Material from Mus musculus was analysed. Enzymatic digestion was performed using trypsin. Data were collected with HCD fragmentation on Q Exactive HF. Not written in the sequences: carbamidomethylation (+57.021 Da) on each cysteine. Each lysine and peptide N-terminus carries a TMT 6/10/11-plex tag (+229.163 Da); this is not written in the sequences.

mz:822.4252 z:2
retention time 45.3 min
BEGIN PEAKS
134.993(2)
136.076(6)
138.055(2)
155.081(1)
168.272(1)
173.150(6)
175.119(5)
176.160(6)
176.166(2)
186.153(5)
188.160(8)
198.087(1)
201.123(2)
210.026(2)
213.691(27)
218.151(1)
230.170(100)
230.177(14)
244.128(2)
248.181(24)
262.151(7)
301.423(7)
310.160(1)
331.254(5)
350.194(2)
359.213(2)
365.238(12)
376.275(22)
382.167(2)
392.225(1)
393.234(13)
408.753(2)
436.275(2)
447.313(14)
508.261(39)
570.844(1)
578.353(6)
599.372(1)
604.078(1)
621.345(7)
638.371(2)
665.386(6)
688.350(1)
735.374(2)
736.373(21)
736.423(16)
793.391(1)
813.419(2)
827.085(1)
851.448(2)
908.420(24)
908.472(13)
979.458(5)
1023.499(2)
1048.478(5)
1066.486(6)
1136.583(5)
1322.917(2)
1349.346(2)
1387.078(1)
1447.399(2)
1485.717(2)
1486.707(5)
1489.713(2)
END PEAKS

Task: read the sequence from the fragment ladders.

With a charge of 2+, the precursor at m/z 822.4252 amounts to 1642.836 Da as a neutral molecule.

We read the y series from the C-terminus, starting from water plus a proton (19.018):
y1 376.275: +357.257 = K(+229.16)
y2 447.313: +71.038 = A
y3 578.353: +131.040 = M
y4 665.386: +87.033 = S
y5 736.423: +71.037 = A
y6 851.448: +115.025 = D
y7 908.472: +57.024 = G
y8 1023.499: +115.027 = D
y9 1136.583: +113.084 = L/I
Delta mass, final y ion to intact peptide (MH+): 507.26 = a mass that would fit D + Y, or F + M, after taking off the terminal +229.16

The b-ion series, read from the N-terminus, with a start of 1.007 (one proton):
b1 393.234: +392.227 = Y with the terminal +229.16
b2 508.261: +115.027 = D
b3 621.345: +113.084 = L/I
b4 736.373: +115.028 = D
b5 793.391: +57.018 = G
b6 908.420: +115.029 = D
b7 979.458: +71.038 = A
b8 1066.486: +87.028 = S
The last b ion falls 559.35 short of MH+ minus water, which corresponds to an open gap

The peptide assignment is YDLDGDASMAK, for which the calculated mass is 1642.828 Da. The mass differences alone cannot distinguish L from I.

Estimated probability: 0.99
Fragment assignments:
376.275	y1 +K
447.313	y2 +A
578.353	y3 +M
665.386	y4 +S
736.423	y5 +A
851.448	y6 +D
908.472	y7 +G
1023.499	y8 +D
1136.583	y9 +L
393.234	b1 +Y
508.261	b2 +D
621.345	b3 +L
736.373	b4 +D
793.391	b5 +G
908.420	b6 +D
979.458	b7 +A
1066.486	b8 +S
1048.478	b8-H2O
365.238	a1
813.419	prec-H2O 2+
136.076	imm. Y
230.170	tag ion